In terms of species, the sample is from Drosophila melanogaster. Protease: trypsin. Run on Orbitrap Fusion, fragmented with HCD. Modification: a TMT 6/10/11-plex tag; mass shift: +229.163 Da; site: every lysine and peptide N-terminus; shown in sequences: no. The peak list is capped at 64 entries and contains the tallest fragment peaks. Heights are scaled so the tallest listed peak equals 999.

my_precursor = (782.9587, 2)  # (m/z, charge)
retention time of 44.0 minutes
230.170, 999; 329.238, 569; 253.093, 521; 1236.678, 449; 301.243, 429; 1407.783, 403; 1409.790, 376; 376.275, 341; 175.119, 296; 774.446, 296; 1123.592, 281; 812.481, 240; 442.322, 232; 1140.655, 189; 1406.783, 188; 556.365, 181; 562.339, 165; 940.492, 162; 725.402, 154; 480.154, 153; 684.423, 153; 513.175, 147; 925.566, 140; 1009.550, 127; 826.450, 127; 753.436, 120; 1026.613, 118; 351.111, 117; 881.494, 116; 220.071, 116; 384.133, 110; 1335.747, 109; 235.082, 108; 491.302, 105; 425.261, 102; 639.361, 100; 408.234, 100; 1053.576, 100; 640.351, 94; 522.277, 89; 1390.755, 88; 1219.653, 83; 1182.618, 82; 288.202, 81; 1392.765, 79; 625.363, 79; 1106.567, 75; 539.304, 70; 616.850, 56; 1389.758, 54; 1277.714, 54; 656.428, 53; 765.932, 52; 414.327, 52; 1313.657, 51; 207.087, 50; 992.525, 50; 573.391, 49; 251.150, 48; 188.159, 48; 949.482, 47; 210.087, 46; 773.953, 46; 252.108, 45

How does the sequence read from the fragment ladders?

The precursor at m/z 782.9587, charge 2+, has a neutral mass of 1563.903 Da.

y ions, from the C-terminus, starting at water plus a proton (19.018):
y1 175.119: +156.101 = R
y2 288.202: +113.083 = L/I
y3 425.261: +137.059 = H
y4 539.304: +114.043 = N
y5 640.351: +101.047 = T
y6 753.436: +113.085 = L/I
y7 881.494: +128.058 = Q
y8 1009.550: +128.056 = Q
y9 1123.592: +114.042 = N
y10 1236.678: +113.086 = L/I
The gap from the last y ion to the whole peptide (MH+) is 328.23, which corresponds to V with the terminal +229.16

b fragments, read from the N-terminus, starting with one proton (1.007):
b1 329.238: +328.231 = V with the terminal +229.16
b2 442.322: +113.084 = L/I
b3 556.365: +114.043 = N
b4 684.423: +128.058 = Q
b5 812.481: +128.058 = Q
b6 925.566: +113.085 = L/I
b7 1026.613: +101.047 = T
b8 1140.655: +114.042 = N
b9 1277.714: +137.059 = H
Spacing between the final b ion and MH+ minus water: 269.19 = a gap that could be L/I + R

Peptide: VLNQQLTNHIR | calculated mass: 1563.905 Da. Caveat: nothing in these steps tells L from I.

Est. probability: 0.99
Ion assignments:
175.119  y(1)
288.202  y(2)
425.261  y(3)
539.304  y(4)
640.351  y(5)
753.436  y(6)
881.494  y(7)
1009.550  y(8)
1123.592  y(9)
1236.678  y(10)
329.238  b(1)
442.322  b(2)
556.365  b(3)
684.423  b(4)
812.481  b(5)
925.566  b(6)
1026.613  b(7)
1140.655  b(8)
1277.714  b(9)
639.361  b(9)(2+)
408.234  y(3)-NH3
522.277  y(4)-NH3
992.525  y(8)-NH3
1106.567  y(9)-NH3
1219.653  y(10)-NH3
301.243  a(1)
414.327  a(2)
656.428  a(4)
773.953  prec-H2O(2+)
774.446  prec-NH3(2+)
251.150  int. HI
252.108  int. NH
230.170  whole tag